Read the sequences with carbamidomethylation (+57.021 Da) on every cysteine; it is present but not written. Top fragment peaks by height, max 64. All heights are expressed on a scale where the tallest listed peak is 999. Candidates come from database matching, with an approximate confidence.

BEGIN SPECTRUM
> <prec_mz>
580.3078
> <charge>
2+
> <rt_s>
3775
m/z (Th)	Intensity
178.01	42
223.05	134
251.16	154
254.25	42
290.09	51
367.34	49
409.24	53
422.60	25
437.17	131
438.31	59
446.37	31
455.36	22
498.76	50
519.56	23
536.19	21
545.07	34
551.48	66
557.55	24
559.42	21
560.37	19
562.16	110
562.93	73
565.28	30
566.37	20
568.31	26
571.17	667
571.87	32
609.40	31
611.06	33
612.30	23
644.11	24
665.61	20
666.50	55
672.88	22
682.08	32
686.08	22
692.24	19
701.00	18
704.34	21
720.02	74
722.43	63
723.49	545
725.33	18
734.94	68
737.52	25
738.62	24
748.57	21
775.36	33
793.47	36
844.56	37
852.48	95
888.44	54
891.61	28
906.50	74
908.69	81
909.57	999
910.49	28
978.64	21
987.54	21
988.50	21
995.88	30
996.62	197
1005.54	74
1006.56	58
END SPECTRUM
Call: YSGEGDLAIVK[Label:13C(6)15N(2)]
Chance of being right: 99%
Monoisotopic mass: 1158.6012 Da
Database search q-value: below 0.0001
Observed mass: 1158.601 Da
Fragment annotation:
| m/z | ion |
|---|---|
| 909.57 | y9 |
| 571.17 | precursor-H2O²⁺ |
| 723.49 | y7 |
| 996.62 | y10 |
| 251.16 | b2 |
| 223.05 | a2 |
| 437.17 | b4 |
| 852.48 | y8 |
| 906.50 | b9 |
| 1005.54 | b10 |
| 551.48 | y5 |
| 722.43 | b7 |
| 1006.56 | b10 13C |
| 666.50 | y6 |
| 888.44 | b9-H2O |
| 409.24 | a4 |
| 290.09 | b3-H2O |
| 367.34 | y3 |
| 254.25 | y2 |
| 793.47 | b8 |
| 775.36 | b8-H2O |
| 609.40 | b6 |
| 891.61 | y9-H2O |
| 910.49 | y9 13C |
| 455.36 | y9²⁺ |
| 704.34 | b7-H2O |
| 978.64 | y10-H2O |
| 987.54 | b10-H2O |

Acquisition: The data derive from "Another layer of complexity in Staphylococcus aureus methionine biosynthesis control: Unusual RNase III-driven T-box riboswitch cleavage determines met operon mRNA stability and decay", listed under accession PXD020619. The material is from Staphylococcus aureus subsp. aureus str. Newman. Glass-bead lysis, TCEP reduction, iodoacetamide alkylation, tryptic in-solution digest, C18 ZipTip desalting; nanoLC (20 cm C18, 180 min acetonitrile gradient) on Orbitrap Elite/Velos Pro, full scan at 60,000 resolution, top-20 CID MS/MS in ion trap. Proteins were proteolysed with trypsin. The method of fragmentation was CID. MS2 resolution: low (0.5 m/z tolerance).